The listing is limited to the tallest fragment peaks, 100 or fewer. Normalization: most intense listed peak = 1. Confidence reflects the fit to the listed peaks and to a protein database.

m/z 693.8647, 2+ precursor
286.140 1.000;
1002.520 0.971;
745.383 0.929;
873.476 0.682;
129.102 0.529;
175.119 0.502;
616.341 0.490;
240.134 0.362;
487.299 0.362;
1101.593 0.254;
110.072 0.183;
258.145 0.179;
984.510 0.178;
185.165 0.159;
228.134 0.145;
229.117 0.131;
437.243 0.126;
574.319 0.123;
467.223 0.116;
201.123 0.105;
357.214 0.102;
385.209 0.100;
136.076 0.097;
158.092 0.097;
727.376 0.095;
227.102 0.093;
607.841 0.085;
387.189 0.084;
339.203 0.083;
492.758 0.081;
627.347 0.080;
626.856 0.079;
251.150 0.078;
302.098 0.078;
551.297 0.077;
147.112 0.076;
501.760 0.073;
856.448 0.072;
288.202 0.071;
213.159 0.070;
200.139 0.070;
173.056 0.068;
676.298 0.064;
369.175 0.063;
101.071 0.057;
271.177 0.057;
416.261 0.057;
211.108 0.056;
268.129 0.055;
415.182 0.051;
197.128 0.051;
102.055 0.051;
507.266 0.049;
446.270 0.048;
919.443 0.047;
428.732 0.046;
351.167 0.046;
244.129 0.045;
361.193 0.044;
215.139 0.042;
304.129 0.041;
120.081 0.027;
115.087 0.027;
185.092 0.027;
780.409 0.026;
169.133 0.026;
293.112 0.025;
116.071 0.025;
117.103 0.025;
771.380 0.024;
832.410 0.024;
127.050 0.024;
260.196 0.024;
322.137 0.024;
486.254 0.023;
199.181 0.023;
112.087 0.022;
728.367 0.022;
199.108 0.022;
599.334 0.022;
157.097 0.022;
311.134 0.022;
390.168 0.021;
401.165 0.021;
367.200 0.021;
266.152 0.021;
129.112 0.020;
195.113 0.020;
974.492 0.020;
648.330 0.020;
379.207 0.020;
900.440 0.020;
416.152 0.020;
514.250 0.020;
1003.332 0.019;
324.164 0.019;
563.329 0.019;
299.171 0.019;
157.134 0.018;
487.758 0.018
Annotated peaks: y1 +R (175.119), y2 +I (288.202), y3 +Q (416.261), y4 +A (487.299), y5 +E (616.341), y6 +E (745.383), y7 +K (873.476), y7^2+ (437.243), y8 +E (1002.520), y8^2+ (501.760), y9 +V (1101.593), y9^2+ (551.297), y10^2+ +L (607.841), b2 +GD (173.056), b3 +L (286.140), b4 +V (385.209), b5 +E (514.250), b7 +KE (771.380), y1-NH3 (158.092), y2-NH3 (271.177), y6-H2O (727.376), y7-NH3 (856.448), y7-NH3^2+ (428.732), y8-H2O (984.510), y8-H2O^2+ (492.758), b3-H2O (268.129), b4-H2O (367.200), a3 (258.145), a4 (357.214), a5 (486.254), int. LV-CO (185.165), int. DL-CO (201.123), int. LV (213.159), int. DL (229.117), int. EKE-H2O (369.175), int. EKE (387.189), immonium Q (101.071), immonium E (102.055), immonium R-NH3 (112.087), immonium R (129.112)
Best hit: GDLVEKEEAQIR
Posterior probability: 99%
PTMs: none | Calculated mass: 1385.7151 Da | Error: -0.2 ppm | Intensity explained: 69% | Bond coverage: 10 of 11 | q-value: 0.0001 | Protein's organism: Neurospora crassa

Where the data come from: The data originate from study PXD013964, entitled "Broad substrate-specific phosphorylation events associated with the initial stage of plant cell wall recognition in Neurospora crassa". Species sampled: Neurospora crassa. Recorded for this sample: strain: FGSC 2489; genotype: wild type; medium: Vogel's salts, pre-grown on 2% sucrose; treatment: glucomannodextrins; dose: 2 mM; time: 2 minute. The proteins underwent trypsin digestion. What were the spectra measured on? Q Exactive.